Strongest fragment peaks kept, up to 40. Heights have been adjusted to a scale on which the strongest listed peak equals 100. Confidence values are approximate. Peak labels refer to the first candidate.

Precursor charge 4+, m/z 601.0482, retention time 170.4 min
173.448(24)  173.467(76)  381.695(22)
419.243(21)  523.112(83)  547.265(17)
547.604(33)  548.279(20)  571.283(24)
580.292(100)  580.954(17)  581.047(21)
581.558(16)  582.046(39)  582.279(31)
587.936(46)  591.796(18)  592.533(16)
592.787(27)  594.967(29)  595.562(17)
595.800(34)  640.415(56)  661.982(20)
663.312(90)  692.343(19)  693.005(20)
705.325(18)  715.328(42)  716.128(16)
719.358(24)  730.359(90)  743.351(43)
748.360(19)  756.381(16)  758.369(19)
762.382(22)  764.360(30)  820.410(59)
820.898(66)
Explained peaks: no assignments
Likeliest peptide: none found

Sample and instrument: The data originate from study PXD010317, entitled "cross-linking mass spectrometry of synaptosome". The origin of the sample is Mus musculus. Conditions of this sample: run type: fraction series; strain: C57BL/6; material: hippocampus; extract: synaptosome fraction; treatment: DSSO cross-linking; fraction: SCX fraction 19. The digest was prepared with trypsin. Spectra were recorded on LTQ Orbitrap Elite using CID fragmentation.